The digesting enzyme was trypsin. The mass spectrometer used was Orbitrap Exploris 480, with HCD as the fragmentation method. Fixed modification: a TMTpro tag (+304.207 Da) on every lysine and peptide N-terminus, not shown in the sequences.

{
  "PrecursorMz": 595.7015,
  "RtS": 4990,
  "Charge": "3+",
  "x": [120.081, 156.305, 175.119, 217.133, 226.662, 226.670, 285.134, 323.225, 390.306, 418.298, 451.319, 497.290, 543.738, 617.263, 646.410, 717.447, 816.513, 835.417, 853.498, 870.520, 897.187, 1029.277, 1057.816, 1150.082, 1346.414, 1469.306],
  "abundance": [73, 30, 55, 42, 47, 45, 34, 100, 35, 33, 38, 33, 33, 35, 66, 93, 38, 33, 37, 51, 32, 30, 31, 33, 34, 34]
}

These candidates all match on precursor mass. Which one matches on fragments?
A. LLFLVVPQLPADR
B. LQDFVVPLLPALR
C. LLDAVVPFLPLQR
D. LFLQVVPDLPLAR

Select C (LLDAVVPFLPLQR). Matching b and y ions: 2 for A, 2 for B, 6 for C and 2 for D.

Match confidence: almost certain
Assigned peaks: imm F at 120.081; y1 at 175.119; a1 at 390.306; b1 at 418.298; b3 at 646.410; b4 at 717.447; b5 at 816.513; y7-NH3 at 853.498; y7 at 870.520